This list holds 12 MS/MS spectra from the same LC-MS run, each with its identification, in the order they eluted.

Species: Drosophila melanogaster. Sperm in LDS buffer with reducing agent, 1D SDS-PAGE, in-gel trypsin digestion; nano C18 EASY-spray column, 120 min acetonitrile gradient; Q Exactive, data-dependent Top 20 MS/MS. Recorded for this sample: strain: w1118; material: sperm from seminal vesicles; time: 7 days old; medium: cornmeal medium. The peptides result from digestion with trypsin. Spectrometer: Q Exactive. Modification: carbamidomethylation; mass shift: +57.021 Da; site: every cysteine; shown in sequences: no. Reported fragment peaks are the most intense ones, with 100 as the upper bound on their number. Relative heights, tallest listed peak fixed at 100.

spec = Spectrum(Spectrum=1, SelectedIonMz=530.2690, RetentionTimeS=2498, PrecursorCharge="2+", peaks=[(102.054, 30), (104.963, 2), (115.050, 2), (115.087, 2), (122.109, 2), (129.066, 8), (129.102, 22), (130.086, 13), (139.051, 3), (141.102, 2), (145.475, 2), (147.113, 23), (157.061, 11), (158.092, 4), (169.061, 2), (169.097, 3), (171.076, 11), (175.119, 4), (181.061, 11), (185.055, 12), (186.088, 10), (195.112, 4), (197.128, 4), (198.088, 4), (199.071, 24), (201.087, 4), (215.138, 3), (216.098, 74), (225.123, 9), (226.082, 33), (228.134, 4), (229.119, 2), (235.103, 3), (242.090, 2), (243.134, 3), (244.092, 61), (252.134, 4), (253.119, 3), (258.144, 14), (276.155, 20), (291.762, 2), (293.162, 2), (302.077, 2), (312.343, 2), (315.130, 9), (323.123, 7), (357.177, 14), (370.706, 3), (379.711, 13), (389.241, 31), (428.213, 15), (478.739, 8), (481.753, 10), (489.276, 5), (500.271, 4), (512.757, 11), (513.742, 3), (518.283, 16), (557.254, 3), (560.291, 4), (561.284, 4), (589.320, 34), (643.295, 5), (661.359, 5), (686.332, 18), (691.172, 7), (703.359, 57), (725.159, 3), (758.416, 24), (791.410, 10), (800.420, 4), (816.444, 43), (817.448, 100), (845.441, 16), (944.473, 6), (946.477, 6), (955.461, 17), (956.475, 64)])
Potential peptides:
1) NELNAELEK [secure]
Chemical formula: C44H74N12O18
Precursor neutral mass: 1058.523 Da
Peak assignments: 147.11 [y1], 276.16 [y2], 389.24 [y3], 518.28 [y4], 589.32 [y5], 703.36 [y6], 816.44 [y7], 244.09 [b2], 357.18 [b3], 129.10 [y1-H2O], 130.09 [y1-NH3], 258.14 [y2-H2O], 500.27 [y4-H2O], 686.33 [y6-NH3], 226.08 [b2-H2O], 216.10 [a2], 158.09 [int(NA-CO)], 186.09 [int(NA)], 201.09 [int(AE)], 215.14 [int(EL-CO)], 225.12 [int(EL-H2O)], 228.13 [int(LN)], 243.13 [int(EL)], 315.13 [int(NAE)], 428.21 [int(ELNA)], 102.05 [imm(E)]

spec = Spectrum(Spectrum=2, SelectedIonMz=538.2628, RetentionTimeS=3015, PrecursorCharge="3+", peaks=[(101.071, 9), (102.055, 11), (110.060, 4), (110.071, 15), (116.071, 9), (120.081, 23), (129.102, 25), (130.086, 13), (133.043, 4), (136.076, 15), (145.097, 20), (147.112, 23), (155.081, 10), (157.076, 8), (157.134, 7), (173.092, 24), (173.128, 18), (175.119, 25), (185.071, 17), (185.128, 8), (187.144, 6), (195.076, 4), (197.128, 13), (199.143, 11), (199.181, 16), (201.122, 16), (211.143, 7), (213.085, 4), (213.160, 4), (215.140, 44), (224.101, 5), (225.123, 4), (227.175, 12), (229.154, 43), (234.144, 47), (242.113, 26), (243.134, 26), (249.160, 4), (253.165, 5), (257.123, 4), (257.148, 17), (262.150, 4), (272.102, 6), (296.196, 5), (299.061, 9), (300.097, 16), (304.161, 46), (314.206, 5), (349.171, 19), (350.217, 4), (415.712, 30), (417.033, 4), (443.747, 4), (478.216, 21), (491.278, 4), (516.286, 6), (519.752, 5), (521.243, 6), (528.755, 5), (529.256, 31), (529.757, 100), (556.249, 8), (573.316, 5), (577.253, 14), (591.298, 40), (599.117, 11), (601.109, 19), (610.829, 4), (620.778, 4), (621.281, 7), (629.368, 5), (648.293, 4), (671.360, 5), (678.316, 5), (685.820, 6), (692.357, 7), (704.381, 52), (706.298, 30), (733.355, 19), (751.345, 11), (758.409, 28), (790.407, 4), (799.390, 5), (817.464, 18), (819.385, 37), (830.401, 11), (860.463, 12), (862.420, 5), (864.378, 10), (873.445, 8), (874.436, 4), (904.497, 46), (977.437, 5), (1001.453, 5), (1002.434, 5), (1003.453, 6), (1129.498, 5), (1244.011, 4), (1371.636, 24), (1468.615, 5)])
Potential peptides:
1) LELQQHMNSLDER [secure]
Chemical formula: C66H109N21O24S
Precursor neutral mass: 1611.767 Da
Peak assignments: 175.12 [y1], 304.16 [y2], 733.36 [y6], 864.38 [y7], 1001.45 [y8], 1129.50 [y9], 685.82 [y11(2+)], 243.13 [b2], 556.25 [y9-H2O(2+)], 620.78 [y10-NH3(2+)], 225.12 [b2-H2O], 862.42 [b7-H2O], 977.44 [b8-NH3], 215.14 [a2], 101.07 [imm(Q)], 102.06 [imm(E)], 110.07 [imm(H)]

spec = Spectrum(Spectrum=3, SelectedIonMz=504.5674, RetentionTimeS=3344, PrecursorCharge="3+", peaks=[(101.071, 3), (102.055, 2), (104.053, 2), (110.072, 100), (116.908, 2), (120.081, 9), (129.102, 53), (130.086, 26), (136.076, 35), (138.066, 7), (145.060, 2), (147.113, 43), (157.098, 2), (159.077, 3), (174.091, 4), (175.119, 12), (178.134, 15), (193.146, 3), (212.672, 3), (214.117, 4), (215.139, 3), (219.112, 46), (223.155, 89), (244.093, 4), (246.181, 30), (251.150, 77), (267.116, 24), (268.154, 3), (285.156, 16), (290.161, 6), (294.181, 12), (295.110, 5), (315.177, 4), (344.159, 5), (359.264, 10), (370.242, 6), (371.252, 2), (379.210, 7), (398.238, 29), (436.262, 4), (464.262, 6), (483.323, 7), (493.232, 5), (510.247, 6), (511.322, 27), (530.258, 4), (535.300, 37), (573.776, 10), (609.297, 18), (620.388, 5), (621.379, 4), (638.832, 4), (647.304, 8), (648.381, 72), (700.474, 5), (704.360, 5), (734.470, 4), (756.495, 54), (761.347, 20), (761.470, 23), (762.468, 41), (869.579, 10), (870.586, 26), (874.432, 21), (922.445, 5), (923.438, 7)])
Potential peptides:
1) YMASGQINHMGFR [secure]
Chemical formula: C65H98N20O18S2
Precursor neutral mass: 1510.680 Da
Peak assignments: 175.12 [y1], 379.21 [y3], 510.25 [y4], 647.30 [y5], 761.35 [y6], 874.43 [y7], 530.26 [y9(2+)], 573.78 [y10(2+)], 609.30 [y11(2+)], 295.11 [b2], 267.12 [a2], 101.07 [imm(Q)], 104.05 [imm(M)], 110.07 [imm(H)], 120.08 [imm(F)], 136.08 [imm(Y)]
Another precursor seems to contribute: HLGGVAIIVK (2+, m/z 503.82): 147.11 [y1], 246.18 [y2], 251.15 [b2], 359.26 [y3], 464.26 [b5], 535.30 [b6], 648.38 [b7], 756.50 [y8], 869.58 [y9]

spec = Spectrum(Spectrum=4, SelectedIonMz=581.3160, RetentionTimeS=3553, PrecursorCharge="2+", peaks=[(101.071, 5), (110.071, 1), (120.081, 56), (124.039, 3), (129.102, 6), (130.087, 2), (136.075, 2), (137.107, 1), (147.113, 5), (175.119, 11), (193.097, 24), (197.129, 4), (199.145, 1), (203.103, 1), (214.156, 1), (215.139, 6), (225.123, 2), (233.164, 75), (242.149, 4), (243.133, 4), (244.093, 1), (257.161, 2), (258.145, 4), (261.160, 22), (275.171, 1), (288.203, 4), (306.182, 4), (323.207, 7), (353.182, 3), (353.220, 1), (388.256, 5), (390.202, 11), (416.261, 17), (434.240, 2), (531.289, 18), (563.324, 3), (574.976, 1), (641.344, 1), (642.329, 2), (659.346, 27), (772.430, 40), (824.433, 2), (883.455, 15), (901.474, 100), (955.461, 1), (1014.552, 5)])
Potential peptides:
1) FIELQDQIR [secure]
Chemical formula: C52H84N14O16
Precursor neutral mass: 1160.617 Da
Peak assignments: 175.12 [y1], 288.20 [y2], 416.26 [y3], 531.29 [y4], 659.35 [y5], 772.43 [y6], 901.47 [y7], 1014.55 [y8], 261.16 [b2], 390.20 [b3], 883.46 [y7-H2O], 233.16 [a2], 214.16 [int(LQ-CO)], 215.14 [int(IE-CO)], 225.12 [int(IE-H2O)], 242.15 [int(LQ)], 243.13 [int(IE)], 244.09 [int(QD)], 101.07 [imm(Q)], 120.08 [imm(F)]

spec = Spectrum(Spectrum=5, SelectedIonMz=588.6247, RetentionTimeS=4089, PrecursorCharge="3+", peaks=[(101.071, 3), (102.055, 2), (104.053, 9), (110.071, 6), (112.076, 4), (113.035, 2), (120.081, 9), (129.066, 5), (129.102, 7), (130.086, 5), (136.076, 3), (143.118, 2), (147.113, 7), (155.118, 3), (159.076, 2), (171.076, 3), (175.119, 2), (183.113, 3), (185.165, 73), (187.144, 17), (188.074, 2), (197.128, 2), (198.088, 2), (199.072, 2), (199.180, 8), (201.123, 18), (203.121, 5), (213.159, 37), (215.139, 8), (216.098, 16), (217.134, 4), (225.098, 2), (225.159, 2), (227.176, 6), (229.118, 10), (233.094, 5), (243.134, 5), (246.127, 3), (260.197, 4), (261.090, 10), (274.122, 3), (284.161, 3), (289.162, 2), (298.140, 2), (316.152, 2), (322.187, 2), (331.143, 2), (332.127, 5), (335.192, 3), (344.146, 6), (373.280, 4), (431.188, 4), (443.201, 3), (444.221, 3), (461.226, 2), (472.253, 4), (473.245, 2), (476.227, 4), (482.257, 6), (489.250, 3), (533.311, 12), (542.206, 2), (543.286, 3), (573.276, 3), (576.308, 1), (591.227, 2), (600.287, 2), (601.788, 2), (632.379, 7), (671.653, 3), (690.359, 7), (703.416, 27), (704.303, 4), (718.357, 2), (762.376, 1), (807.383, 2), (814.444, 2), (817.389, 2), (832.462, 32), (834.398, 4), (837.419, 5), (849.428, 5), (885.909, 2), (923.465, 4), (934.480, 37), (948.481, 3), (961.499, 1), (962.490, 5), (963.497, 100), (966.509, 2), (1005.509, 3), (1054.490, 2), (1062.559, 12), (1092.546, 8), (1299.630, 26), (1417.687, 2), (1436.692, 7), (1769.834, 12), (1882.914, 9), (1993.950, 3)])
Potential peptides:
1) TNIDDISAPFFAHSTK [secure]
Chemical formula: C79H118N20O26
Precursor neutral mass: 1762.852 Da
Peak assignments: 147.11 [y1], 335.19 [y3], 472.25 [y4], 543.29 [y5], 690.36 [y6], 837.42 [y7], 934.48 [y8], 1005.51 [y9], 1092.55 [y10], 718.36 [y13(2+)], 216.10 [b2], 129.10 [y1-H2O], 130.09 [y1-NH3], 1417.69 [y13-H2O], 198.09 [b2-H2O], 199.07 [b2-NH3], 542.21 [b5-NH3], 110.07 [imm(H)], 120.08 [imm(F)]
Another precursor seems to contribute: IVMEAVCILK (2+, m/z 588.33): 213.16 [b2], 260.20 [y2], 373.28 [y3], 473.25 [b4], 533.31 [y4], 632.38 [y5], 703.42 [y6], 832.46 [y7], 963.50 [y8]

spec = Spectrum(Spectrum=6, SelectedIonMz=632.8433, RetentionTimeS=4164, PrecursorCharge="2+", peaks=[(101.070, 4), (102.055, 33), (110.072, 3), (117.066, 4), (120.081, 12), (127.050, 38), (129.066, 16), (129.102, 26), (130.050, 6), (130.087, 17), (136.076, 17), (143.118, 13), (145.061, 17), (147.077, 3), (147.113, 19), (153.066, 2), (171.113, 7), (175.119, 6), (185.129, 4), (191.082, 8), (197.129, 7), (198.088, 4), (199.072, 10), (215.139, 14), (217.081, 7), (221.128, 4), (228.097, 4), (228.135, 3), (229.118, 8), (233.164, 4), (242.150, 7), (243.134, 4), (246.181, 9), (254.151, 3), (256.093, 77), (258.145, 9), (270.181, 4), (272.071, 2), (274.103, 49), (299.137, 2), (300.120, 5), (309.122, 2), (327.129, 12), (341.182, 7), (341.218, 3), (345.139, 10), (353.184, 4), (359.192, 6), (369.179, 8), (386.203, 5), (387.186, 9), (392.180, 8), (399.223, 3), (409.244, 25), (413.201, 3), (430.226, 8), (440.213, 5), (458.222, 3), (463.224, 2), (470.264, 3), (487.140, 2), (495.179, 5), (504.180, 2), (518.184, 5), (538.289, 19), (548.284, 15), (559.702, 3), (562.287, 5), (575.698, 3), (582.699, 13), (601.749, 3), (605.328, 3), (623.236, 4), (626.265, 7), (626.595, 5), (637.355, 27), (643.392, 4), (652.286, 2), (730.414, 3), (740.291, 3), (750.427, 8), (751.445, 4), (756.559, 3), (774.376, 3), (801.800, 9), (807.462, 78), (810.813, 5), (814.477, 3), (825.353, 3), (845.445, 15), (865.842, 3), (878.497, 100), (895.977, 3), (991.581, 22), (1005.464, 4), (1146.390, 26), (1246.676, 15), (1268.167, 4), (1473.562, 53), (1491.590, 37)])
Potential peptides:
1) GSEIAGLVEYVK [secure]
Chemical formula: C57H93N13O19
Precursor neutral mass: 1263.672 Da
Peak assignments: 147.11 [y1], 246.18 [y2], 409.24 [y3], 538.29 [y4], 637.36 [y5], 807.46 [y7], 878.50 [y8], 991.58 [y9], 145.06 [b2], 274.10 [b3], 387.19 [b4], 458.22 [b5], 129.10 [y1-H2O], 130.09 [y1-NH3], 127.05 [b2-H2O], 256.09 [b3-H2O], 369.18 [b4-H2O], 440.21 [b5-H2O], 117.07 [a2], 359.19 [a4], 430.23 [a5], 101.07 [int(AG-CO)], 129.07 [int(AG)], 143.12 [int(GL-CO)], 171.11 [int(GL)], 185.13 [int(IA)], 199.07 [int(SE-H2O)], 215.14 [int(EI-CO)], 217.08 [int(SE)], 229.12 [int(VE)], 242.15 [int(IAG)], 243.13 [int(EI)], 270.18 [int(GLV)], 341.22 [int(AGLV)], 392.18 [int(VEY)], 399.22 [int(GLVE)], 102.06 [imm(E)], 136.08 [imm(Y)]

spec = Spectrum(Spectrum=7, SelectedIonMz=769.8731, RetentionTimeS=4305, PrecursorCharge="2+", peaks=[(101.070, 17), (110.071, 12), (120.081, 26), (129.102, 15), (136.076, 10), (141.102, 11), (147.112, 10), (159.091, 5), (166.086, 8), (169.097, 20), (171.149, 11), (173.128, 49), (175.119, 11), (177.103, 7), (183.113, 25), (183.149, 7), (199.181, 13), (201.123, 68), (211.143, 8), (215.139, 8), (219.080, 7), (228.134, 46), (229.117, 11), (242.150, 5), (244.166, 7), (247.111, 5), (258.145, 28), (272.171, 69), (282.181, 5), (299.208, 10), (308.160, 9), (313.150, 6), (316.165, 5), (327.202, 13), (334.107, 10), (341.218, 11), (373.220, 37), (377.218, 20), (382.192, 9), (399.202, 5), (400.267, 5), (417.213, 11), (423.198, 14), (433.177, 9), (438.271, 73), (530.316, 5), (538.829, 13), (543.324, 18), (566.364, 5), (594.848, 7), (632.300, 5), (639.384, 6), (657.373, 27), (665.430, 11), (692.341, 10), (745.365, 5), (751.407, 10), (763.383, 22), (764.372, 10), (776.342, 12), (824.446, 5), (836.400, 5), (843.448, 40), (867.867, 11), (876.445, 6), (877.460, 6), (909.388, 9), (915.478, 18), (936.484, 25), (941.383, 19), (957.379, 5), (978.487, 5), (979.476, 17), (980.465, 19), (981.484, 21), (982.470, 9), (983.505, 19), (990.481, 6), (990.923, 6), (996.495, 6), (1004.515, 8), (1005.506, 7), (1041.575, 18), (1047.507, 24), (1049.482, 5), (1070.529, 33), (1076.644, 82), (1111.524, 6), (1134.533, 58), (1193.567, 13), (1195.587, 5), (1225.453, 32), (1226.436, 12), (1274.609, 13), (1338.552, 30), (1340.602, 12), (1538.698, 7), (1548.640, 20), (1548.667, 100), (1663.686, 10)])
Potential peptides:
1) SLGFSGM[Oxidation]WNGLTPR [secure]
Chemical formula: C68H103N19O20S
Precursor neutral mass: 1537.732 Da
Peak assignments: 175.12 [y1], 272.17 [y2], 373.22 [y3], 543.32 [y5], 657.37 [y6], 843.45 [y7], 990.48 [y8], 1047.51 [y9], 1134.53 [y10], 201.12 [b2], 258.15 [b3], 983.51 [y9-CH4SO], 1070.53 [y10-CH4SO], 632.30 [y11-H2O(2+)], 183.11 [b2-H2O], 173.13 [a2], 120.08 [imm(F)], 159.09 [imm(W)]

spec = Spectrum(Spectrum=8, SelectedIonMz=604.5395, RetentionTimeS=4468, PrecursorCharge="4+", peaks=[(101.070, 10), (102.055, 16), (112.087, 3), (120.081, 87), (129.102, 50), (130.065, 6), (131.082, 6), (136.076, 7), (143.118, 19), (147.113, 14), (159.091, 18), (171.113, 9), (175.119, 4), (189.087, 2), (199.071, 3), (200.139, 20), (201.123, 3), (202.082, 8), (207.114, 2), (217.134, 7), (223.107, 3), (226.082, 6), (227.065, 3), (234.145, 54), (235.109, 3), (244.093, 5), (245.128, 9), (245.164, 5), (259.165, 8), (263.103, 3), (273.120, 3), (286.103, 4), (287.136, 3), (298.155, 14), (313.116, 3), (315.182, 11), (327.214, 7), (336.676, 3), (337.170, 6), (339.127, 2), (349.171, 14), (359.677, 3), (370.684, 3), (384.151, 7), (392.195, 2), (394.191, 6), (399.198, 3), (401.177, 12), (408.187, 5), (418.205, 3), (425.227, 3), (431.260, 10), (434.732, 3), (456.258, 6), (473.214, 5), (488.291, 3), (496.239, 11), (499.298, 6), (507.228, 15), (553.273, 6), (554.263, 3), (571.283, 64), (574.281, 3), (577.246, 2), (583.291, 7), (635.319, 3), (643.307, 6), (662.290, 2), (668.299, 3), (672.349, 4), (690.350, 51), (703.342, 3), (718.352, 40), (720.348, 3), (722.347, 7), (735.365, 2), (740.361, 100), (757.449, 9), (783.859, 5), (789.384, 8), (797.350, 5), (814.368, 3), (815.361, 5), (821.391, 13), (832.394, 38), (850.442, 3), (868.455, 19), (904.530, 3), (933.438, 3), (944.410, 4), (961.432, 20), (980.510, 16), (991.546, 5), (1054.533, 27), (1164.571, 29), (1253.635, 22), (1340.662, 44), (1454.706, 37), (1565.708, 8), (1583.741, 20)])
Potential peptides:
1) GLREDFNENSAQWKPFFDSK [secure]
Chemical formula: C109H155N29O34
Precursor neutral mass: 2414.129 Da
Peak assignments: 147.11 [y1], 234.15 [y2], 349.17 [y3], 496.24 [y4], 643.31 [y5], 740.36 [y6], 370.68 [y6(2+)], 868.46 [y7], 434.73 [y7(2+)], 1054.53 [y8], 1253.64 [y10], 1340.66 [y11], 1454.71 [y12], 1583.74 [y13], 171.11 [b2], 327.21 [b3], 456.26 [b4], 571.28 [b5], 718.35 [b6], 359.68 [b6(2+)], 832.39 [b7], 961.43 [b8], 129.10 [y1-H2O], 722.35 [y6-H2O], 850.44 [y7-H2O], 583.29 [y9-NH3(2+)], 783.86 [y13-NH3(2+)], 553.27 [b5-H2O], 815.36 [b7-NH3], 408.19 [b7-NH3(2+)], 944.41 [b8-NH3], 143.12 [a2], 933.44 [a8], 202.08 [int(NS)], 217.13 [int(PF-CO)], 226.08 [int(NE-H2O)], 235.11 [int(DF-CO)], 244.09 [int(NE)], 245.13 [int(PF)], 263.10 [int(DF)], 273.12 [int(NSA)], 287.14 [int(SAQ)], 315.18 [int(WK)], 392.20 [int(PFF)], 401.18 [int(RED)], 473.21 [int(SAQW)], 101.07 [imm(Q)], 102.06 [imm(E)], 112.09 [imm(R-NH3)], 120.08 [imm(F)], 159.09 [imm(W)]

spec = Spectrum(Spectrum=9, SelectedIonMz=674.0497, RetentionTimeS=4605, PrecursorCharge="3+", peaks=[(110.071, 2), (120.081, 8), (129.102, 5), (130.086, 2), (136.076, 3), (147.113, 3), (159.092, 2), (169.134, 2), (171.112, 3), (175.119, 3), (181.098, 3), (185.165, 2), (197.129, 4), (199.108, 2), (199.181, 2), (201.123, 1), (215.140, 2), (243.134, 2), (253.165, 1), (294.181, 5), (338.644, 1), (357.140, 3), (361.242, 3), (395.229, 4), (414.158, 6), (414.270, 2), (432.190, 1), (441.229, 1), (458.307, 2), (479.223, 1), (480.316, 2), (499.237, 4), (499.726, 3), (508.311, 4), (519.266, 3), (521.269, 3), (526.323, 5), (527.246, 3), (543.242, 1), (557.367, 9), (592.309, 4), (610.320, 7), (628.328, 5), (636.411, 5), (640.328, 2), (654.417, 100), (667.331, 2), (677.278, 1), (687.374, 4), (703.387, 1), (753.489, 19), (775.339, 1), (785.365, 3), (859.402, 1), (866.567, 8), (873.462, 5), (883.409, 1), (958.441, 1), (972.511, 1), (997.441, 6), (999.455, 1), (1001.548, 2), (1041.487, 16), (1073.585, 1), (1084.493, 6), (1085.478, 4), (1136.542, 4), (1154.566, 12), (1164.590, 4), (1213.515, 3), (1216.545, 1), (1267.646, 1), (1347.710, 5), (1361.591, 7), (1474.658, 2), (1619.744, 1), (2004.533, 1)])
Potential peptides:
1) ASGPTTIGPSGDILVPPVTLK [probable]
Chemical formula: C91H154N22O29
Precursor neutral mass: 2019.127 Da
Peak assignments: 147.11 [y1], 361.24 [y3], 557.37 [y5], 654.42 [y6], 753.49 [y7], 866.57 [y8], 628.33 [b7], 1041.49 [b12], 1154.57 [b13], 1267.65 [b14], 129.10 [y1-H2O], 130.09 [y1-NH3], 636.41 [y6-H2O], 610.32 [b7-H2O], 667.33 [b8-H2O], 1136.54 [b13-H2O], 169.13 [int(VP-CO)], 171.11 [int(IG)], 181.10 [int(PT-H2O)], 197.13 [int(VP)], 199.11 [int(PT)], 201.12 [int(VT)], 215.14 [int(TI)], 294.18 [int(VPP)], 357.14 [int(PSGD)], 395.23 [int(PPVT)], 508.31 [int(PPVTL)]

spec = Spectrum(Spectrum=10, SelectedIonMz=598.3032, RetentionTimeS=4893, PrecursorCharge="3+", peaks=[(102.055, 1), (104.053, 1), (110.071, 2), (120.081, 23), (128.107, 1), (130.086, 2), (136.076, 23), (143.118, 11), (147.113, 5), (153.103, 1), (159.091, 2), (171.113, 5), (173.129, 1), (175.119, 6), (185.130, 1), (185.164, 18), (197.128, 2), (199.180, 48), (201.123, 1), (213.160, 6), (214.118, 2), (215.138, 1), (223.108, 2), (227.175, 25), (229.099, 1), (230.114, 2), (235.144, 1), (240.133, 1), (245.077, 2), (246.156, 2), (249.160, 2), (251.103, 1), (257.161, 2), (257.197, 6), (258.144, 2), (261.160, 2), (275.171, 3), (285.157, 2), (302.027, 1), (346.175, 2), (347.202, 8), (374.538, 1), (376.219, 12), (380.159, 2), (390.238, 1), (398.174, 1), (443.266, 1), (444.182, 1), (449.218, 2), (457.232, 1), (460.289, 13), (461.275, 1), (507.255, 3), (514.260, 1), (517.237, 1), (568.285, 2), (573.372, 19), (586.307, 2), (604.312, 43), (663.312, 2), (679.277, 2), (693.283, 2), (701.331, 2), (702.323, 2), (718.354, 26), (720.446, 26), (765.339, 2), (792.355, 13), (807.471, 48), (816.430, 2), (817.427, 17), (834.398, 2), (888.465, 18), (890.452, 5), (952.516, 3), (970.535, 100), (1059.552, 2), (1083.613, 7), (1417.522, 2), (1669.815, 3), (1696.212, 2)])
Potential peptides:
1) VIEDMFGIAVNPMTQK [secure]
Chemical formula: C79H129N19O24S2
Precursor neutral mass: 1791.888 Da
Peak assignments: 147.11 [y1], 275.17 [y2], 376.22 [y3], 507.26 [y4], 604.31 [y5], 718.35 [y6], 817.43 [y7], 888.47 [y8], 213.16 [b2], 457.23 [b4], 792.36 [b7], 130.09 [y1-NH3], 257.16 [y2-H2O], 258.14 [y2-NH3], 586.31 [y5-H2O], 701.33 [y6-NH3], 185.16 [a2], 285.16 [int(AVN)], 102.06 [imm(E)], 104.05 [imm(M)], 120.08 [imm(F)]
Another precursor seems to contribute: LLYSFILTAR (2+, m/z 598.86): 175.12 [y1], 227.18 [b2], 246.16 [y2], 347.20 [y3], 390.24 [b3], 460.29 [y4], 573.37 [y5], 807.47 [y7], 970.54 [y8], 1083.61 [y9]

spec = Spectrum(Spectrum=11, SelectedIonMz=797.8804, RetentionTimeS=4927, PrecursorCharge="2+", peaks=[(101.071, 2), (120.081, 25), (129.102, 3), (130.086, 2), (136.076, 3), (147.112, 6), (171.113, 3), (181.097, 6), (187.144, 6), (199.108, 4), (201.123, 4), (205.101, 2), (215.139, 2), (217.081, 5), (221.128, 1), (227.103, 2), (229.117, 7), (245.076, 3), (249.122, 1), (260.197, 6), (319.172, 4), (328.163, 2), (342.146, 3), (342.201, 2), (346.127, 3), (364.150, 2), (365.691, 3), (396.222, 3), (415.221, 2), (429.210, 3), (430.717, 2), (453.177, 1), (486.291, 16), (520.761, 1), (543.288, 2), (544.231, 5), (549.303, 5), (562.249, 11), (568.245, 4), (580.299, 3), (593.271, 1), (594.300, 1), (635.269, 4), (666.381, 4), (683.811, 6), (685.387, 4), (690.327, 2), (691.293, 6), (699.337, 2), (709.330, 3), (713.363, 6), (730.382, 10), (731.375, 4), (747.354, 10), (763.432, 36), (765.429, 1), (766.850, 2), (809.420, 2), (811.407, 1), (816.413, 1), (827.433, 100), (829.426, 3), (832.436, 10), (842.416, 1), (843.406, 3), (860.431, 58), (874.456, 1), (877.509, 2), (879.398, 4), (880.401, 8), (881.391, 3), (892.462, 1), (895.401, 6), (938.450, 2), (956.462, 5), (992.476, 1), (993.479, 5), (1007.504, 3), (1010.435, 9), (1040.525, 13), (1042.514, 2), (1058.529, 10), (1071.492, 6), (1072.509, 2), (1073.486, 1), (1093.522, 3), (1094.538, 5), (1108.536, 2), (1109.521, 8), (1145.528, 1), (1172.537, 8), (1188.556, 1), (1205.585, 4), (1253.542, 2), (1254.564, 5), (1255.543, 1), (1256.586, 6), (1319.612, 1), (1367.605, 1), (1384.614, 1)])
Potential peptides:
1) DLLCTLMINSDGSR [probable]
Chemical formula: C64H111N19O24S2
Precursor neutral mass: 1593.746 Da
Peak assignments: 319.17 [y3], 635.27 [y6], 879.40 [y8], 992.48 [y9], 1093.52 [y10], 1253.54 [y11], 683.81 [y12(2+)], 229.12 [b2], 342.20 [b3], 201.12 [a2]

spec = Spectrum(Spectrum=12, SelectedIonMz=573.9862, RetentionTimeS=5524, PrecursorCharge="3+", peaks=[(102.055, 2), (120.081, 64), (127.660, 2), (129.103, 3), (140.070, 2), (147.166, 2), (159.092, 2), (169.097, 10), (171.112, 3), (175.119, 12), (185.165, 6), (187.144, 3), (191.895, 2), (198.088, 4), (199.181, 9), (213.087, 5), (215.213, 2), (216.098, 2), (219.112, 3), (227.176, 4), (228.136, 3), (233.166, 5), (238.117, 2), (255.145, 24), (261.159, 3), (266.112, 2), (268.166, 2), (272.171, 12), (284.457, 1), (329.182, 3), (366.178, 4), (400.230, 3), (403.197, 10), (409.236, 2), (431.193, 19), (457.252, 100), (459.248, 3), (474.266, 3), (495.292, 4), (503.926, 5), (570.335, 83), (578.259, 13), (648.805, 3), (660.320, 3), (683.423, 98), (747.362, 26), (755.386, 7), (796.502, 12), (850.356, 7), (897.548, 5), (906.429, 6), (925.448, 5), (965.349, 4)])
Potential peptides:
1) ETAFFINTLLLGQPR [secure]
Chemical formula: C80H126N20O22
Precursor neutral mass: 1718.937 Da
Peak assignments: 175.12 [y1], 272.17 [y2], 400.23 [y3], 457.25 [y4], 570.34 [y5], 683.42 [y6], 796.50 [y7], 897.55 [y8], 255.15 [y2-NH3], 213.09 [b2-H2O], 431.19 [b4-H2O], 578.26 [b5-H2O], 906.43 [b8-H2O], 102.06 [a1], 171.11 [int(LG)], 198.09 [int(NT-H2O)], 199.18 [int(LL-CO)], 216.10 [int(NT)], 219.11 [int(AF)], 227.18 [int(LL)], 228.14 [int(IN)], 233.17 [int(FI-CO)], 261.16 [int(FI)], 329.18 [int(INT)], 120.08 [imm(F)]